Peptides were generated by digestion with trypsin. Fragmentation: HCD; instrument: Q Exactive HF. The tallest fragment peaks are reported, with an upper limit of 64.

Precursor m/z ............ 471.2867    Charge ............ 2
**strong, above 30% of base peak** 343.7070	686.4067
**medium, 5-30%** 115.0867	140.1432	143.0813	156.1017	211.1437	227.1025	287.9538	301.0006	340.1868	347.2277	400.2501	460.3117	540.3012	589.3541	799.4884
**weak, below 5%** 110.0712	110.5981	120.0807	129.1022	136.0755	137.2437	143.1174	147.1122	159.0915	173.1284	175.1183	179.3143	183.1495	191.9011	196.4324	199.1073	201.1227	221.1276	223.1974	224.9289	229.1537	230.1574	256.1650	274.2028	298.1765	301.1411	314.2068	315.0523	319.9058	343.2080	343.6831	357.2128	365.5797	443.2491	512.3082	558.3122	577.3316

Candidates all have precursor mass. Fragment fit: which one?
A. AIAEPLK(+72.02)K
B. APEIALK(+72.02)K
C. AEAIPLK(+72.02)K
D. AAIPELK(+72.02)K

Result: D, AAIPELK(+72.02)K. b and y ion matches: 6 for A, 3 for B, 3 for C and 10 for D.

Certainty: 90%
Ion assignments:
| m/z | ion |
|---|---|
| 115.0867 | a2 |
| 129.1022 | y1-H2O |
| 143.0813 | b2 |
| 147.1122 | y1 |
| 183.1495 | int(IP-CO) |
| 199.1073 | int(PE-CO) |
| 211.1437 | int(IP) |
| 227.1025 | int(PE) |
| 256.1650 | b3 |
| 314.2068 | int(LK(+72.02)) |
| 340.1868 | int(IPE) |
| 343.7070 | y5^2+ |
| 347.2277 | y2 |
| 400.2501 | y6^2+ |
| 443.2491 | int(ELK(+72.02)) |
| 460.3117 | y3 |
| 540.3012 | int(PELK(+72.02)) |
| 577.3316 | b6-H2O |
| 589.3541 | y4 |
| 686.4067 | y5 |
| 799.4884 | y6 |